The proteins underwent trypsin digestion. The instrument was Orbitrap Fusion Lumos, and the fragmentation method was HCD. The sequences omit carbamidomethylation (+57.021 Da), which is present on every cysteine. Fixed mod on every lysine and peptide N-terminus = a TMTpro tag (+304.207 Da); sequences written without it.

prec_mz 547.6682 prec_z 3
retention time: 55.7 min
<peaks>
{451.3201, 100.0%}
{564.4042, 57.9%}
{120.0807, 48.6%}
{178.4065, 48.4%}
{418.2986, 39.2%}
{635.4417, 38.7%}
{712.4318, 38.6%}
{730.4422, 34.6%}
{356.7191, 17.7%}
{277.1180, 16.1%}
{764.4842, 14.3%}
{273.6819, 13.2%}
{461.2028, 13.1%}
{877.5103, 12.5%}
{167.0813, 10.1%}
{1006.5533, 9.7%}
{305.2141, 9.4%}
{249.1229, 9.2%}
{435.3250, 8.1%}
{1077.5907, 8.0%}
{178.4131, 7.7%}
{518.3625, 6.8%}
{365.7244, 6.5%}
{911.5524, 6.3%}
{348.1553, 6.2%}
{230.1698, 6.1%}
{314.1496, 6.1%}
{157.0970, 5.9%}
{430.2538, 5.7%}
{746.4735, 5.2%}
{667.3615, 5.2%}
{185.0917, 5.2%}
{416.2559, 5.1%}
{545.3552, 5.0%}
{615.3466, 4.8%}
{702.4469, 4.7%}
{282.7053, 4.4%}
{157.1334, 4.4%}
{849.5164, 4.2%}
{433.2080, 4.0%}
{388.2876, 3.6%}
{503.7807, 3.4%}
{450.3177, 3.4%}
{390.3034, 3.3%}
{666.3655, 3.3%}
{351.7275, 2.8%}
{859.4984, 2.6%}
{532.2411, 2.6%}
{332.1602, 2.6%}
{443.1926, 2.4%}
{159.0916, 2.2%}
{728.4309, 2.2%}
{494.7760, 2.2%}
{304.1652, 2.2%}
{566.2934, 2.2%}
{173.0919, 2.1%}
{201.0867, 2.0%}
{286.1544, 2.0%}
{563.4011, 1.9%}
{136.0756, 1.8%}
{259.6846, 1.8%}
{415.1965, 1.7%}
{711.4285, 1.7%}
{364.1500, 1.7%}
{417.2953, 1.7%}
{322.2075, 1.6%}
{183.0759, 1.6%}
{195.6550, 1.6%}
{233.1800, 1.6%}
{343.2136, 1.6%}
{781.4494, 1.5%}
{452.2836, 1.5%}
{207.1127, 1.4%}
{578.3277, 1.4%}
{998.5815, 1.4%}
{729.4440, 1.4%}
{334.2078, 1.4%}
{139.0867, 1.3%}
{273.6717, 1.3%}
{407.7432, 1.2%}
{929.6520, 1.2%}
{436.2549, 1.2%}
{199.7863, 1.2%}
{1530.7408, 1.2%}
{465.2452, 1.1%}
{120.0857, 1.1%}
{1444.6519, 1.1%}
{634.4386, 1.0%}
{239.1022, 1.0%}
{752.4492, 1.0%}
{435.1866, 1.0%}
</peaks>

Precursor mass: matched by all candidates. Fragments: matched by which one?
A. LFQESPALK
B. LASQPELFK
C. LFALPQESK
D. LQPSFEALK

Best fit: D
b and y ions matched to peaks: 7 for A, 2 for B, 2 for C and 12 for D.

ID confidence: confident
Peak identities: 451.3201 is y1 | 564.4042 is y2 | 120.0807 is immonium F | 418.2986 is b1 | 635.4417 is y3 | 712.4318 is b4-18 | 730.4422 is b4 | 277.1180 is int FE | 764.4842 is y4 | 461.2028 is int PSFE | 877.5103 is b5 | 167.0813 is int PS-18 | 1006.5533 is b6 | 305.2141 is intact tag | 249.1229 is int FE-28 | 1077.5907 is b7 | 518.3625 is a2 | 911.5524 is y5 | 348.1553 is int FEA | 314.1496 is int PSF-18 | 157.0970 is int PS-28 | 746.4735 is y4-18 | 185.0917 is int PS | 702.4469 is a4 | 282.7053 is y2^2+ | 849.5164 is a5 | 390.3034 is a1 | 859.4984 is b5-18 | 532.2411 is int PSFEA | 332.1602 is int PSF | 173.0919 is int EA-28 | 201.0867 is int EA | 364.1500 is int SFE | 183.0759 is int EA-18 | 998.5815 is y6 | 435.1866 is int SFEA